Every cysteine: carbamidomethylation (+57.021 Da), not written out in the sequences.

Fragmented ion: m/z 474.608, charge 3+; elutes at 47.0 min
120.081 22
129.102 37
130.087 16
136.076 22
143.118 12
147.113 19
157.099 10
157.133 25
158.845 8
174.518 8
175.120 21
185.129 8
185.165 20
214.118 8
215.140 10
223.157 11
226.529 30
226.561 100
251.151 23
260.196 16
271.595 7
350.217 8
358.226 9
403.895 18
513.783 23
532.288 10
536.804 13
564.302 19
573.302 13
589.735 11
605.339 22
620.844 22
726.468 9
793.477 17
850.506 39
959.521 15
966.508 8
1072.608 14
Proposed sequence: VLHIDELRELGK [0.90]
Elemental formula: C63H108N18O19; Theoretical neutral mass: 1420.8038 Da; Intensity explained: 25%; Protein: AMP-dependent synthetase/ligase domain-containing protein (FOMPIDRAFT_1025485, S8DUH5); Order taken from the database: V1-L2, D5-E6, L7-G11
What each peak is: 129.102 is y1-H2O, 605.339 is y10²⁺, 185.165 is a2, 147.113 is y1, 130.087 is y1-NH3, 959.521 is y8, 1072.608 is y9, 536.804 is y9²⁺, 358.226 is y6²⁺, 350.217 is b3

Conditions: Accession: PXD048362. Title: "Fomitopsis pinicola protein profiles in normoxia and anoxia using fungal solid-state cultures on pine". Biological source: Fomitopsis pinicola. Digestion protease: trypsin. Instrument for these spectra: Orbitrap Exploris 480.